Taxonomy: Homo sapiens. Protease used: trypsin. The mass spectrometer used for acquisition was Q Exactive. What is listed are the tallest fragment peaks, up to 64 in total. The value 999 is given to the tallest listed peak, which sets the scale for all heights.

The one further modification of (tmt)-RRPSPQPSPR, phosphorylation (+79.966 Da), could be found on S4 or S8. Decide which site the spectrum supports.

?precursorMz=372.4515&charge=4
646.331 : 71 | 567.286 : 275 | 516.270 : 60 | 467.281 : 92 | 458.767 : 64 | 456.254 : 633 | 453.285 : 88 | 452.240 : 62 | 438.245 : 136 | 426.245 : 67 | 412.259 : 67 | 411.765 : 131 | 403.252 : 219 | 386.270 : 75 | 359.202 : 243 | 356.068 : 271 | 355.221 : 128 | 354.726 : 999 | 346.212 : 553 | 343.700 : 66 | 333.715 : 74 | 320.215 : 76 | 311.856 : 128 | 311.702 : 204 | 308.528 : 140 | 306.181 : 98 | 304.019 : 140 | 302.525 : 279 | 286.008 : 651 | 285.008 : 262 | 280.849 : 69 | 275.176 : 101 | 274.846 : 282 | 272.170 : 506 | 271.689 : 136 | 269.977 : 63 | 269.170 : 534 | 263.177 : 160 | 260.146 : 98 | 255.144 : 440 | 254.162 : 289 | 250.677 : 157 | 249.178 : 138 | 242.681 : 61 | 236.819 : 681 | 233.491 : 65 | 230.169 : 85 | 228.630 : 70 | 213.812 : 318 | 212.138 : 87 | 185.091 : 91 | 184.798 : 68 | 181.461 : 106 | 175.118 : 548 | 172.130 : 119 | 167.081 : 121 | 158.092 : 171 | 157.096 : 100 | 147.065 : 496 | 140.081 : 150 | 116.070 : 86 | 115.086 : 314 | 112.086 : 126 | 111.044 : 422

The assignment to S4 agrees with y4(2+) at 228.630, y3 at 359.202 and y4 at 456.254, while the assignment to S8 does not. site: S4 | peptide: (tmt)-RRPS(ph)PQPSPR.

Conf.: high
Peaks accounted for: 112.086 -> immonium R-NH3, 157.096 -> internal-PS-CO, 158.092 -> y1-NH3, 167.081 -> internal-PS-H2O, 175.118 -> y1, 181.461 -> b2(3+), 185.091 -> internal-PS, 213.812 -> b3(3+), 228.630 -> y4(2+), 230.169 -> cleaved tag, 254.162 -> y2-H2O, 255.144 -> y2-NH3, 263.177 -> b2-NH3(2+), 271.689 -> b2(2+), 272.170 -> y2, 311.702 -> b3-NH3(2+), 320.215 -> b3(2+), 354.726 -> b4-H3PO4(2+), 359.202 -> y3, 386.270 -> b1, 403.252 -> b5-H3PO4(2+), 438.245 -> y4-H2O, 452.240 -> b5(2+), 456.254 -> y4, 467.281 -> b6-H3PO4(2+), 516.270 -> b6(2+), 567.286 -> y5-NH3